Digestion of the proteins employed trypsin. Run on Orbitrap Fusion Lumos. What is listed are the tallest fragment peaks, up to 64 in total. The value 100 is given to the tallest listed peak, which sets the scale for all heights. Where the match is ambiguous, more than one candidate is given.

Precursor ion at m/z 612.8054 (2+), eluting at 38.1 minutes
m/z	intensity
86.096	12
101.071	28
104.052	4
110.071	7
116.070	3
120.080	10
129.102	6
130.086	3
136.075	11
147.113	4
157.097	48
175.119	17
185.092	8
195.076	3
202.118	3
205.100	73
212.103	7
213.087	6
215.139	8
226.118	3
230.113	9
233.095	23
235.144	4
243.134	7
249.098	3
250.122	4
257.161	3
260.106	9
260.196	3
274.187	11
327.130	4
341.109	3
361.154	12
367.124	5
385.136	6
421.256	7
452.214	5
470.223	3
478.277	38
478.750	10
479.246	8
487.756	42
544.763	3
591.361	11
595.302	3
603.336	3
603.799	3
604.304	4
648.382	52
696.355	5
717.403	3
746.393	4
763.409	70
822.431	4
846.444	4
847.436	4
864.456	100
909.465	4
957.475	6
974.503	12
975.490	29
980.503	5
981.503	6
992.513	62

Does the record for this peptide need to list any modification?
Yes, the following: deamidation on N5.

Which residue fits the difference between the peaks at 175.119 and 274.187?
Gap: 99.068 | Match: valine (V) | Residue mass: 99.068

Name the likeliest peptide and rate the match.
TMQTN(deam)GLGFVR (confident)

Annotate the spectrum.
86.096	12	imm. L/I
101.071	28	imm. Q
104.052	4	imm. M
110.071	7	n/a
116.070	3	n/a
120.080	10	imm. F
129.102	6	n/a
130.086	3	n/a
136.075	11	n/a
147.113	4	n/a
157.097	48	n/a
175.119	17	y1
185.092	8	n/a
195.076	3	n/a
202.118	3	internal QT-CO
205.100	73	a2
212.103	7	internal QT-H2O
213.087	6	n/a
215.139	8	n/a
226.118	3	n/a
230.113	9	internal QT
233.095	23	b2
235.144	4	n/a
243.134	7	n/a
249.098	3	n/a
250.122	4	n/a
257.161	3	y2-NH3
260.106	9	internal MQ
260.196	3	n/a
274.187	11	y2
327.130	4	n/a
341.109	3	n/a
361.154	12	b3
367.124	5	n/a
385.136	6	n/a
421.256	7	y3
452.214	5	n/a
470.223	3	n/a
478.277	38	y4
478.750	10	n/a
479.246	8	n/a
487.756	42	y9-H2O 2+
544.763	3	n/a
591.361	11	y5
595.302	3	n/a
603.336	3	n/a
603.799	3	prec-H2O 2+
604.304	4	prec-H2O 2+ iso1
648.382	52	y6
696.355	5	n/a
717.403	3	n/a
746.393	4	n/a
763.409	70	y7
822.431	4	n/a
846.444	4	y8-H2O
847.436	4	y8-NH3
864.456	100	y8
909.465	4	n/a
957.475	6	n/a
974.503	12	y9-H2O
975.490	29	y9-NH3
980.503	5	n/a
981.503	6	n/a
992.513	62	y9

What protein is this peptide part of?
Oxidoreductase (CTM59_07295, A0A2M8TJ69), residues 99 to 109 (other genes whose proteins hold it: 12).

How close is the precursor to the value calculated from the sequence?
Theory gives m/z 612.8057; the error is then -0.5 ppm.

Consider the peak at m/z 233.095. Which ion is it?
The peak at m/z 233.095 is the ion b2, which here means the first 2 residues (TM), charge 1+.